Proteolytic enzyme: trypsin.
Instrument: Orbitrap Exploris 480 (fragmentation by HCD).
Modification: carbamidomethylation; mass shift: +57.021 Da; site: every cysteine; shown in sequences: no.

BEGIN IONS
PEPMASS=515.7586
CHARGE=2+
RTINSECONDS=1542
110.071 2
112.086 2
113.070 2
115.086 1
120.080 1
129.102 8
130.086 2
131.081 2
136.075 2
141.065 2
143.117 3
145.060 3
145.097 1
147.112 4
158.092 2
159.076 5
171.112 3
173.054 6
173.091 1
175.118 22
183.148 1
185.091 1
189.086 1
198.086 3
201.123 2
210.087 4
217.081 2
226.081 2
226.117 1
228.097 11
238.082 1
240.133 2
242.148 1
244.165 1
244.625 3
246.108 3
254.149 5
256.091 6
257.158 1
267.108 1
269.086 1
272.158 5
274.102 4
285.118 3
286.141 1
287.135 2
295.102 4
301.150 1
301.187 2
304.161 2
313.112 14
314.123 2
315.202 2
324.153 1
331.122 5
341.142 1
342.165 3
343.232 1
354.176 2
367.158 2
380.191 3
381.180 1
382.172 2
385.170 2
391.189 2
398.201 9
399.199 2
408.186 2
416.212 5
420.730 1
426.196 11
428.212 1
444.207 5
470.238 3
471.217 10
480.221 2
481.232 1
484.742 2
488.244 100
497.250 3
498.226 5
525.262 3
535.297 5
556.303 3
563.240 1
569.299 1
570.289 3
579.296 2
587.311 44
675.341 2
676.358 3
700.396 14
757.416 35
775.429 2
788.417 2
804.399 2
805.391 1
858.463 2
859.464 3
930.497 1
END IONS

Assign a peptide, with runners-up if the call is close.
1. DGTGLVPSER (firm, 99%)

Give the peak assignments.
175.118 y1
304.161 y2
391.189 y3
488.244 y4
587.311 y5
700.396 y6
757.416 y7
858.463 y8
173.054 b2
274.102 b3
331.122 b4
444.207 b5
158.092 y1-NH3
287.135 y2-NH3
470.238 y4-H2O
471.217 y4-NH3
569.299 y5-H2O
570.289 y5-NH3
420.730 y8-H2O^2
256.091 b3-H2O
313.112 b4-H2O
426.196 b5-H2O
525.262 b6-H2O
145.060 a2
246.108 a3
416.212 a5
131.081 int(GT-CO)
141.065 int(GT-H2O)
143.117 int(GL-CO)
159.076 int(GT)
171.112 int(GL)
185.091 int(PS)
189.086 int(SE-CO)
217.081 int(SE)
254.149 int(TGL-H2O)
272.158 int(TGL)
112.086 Imm-R-NH3

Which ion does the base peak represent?
m/z 488.244 is y4: the last 4 residues (PSER), charge 1+.